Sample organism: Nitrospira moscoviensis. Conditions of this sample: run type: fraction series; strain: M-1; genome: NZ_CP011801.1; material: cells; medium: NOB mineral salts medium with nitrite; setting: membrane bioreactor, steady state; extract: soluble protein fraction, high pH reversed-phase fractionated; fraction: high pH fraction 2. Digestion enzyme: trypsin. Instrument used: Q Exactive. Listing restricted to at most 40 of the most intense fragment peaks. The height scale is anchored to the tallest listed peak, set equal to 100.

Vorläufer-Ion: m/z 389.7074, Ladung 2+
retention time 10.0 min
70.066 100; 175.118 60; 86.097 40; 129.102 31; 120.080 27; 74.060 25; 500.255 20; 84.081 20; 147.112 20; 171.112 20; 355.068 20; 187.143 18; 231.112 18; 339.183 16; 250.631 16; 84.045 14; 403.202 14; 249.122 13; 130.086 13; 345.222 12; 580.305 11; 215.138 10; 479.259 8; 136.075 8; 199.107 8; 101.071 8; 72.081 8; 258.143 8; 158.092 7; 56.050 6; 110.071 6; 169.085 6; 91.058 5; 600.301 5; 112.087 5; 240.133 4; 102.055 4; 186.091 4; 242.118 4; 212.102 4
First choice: TPTGFQK, very high, 99%
PTMs: none
Calculated monoisotopic mass: 777.4021 Da
Cleavages seen: 4 of 6
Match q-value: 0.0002
Source protein: Uncharacterized protein (NITMOv2_3123, A0A0K2GFZ0)
Residues: 149-155
Species: Nitrospira moscoviensis
Measured neutral mass: 777.400 Da
Matched peaks: y1 147.112; y4 479.259; y4++ 240.133; y5 580.305; y6++ 339.183; b2 199.107; y1-H2O 129.102; y1-NH3 130.086; y2-NH3 258.143; a1 74.060; a2 171.112; imm P 70.066; imm Q-NH3 84.045; imm K-NH3 84.081; imm Q 101.071; imm F 120.080